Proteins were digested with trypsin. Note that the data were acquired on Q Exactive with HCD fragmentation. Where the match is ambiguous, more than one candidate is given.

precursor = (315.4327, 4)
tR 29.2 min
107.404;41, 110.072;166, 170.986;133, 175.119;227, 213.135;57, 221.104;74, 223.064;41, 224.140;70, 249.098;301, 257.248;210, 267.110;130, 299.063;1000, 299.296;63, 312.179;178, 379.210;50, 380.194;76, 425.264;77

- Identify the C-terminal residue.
  R, arginine.

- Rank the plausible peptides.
  EHLINNLIHR
Est. probability: 0.99

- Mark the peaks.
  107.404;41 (?), 110.072;166 (imm(H)), 170.986;133 (?), 175.119;227 (y1+), 213.135;57 (y3++), 221.104;74 (?), 223.064;41 (?), 224.140;70 (?), 249.098;301 (b2-H2O+), 257.248;210 (?), 267.110;130 (b2+), 299.063;1000 (?), 299.296;63 (?), 312.179;178 (y2+), 379.210;50 (?), 380.194;76 (b3+), 425.264;77 (y3+)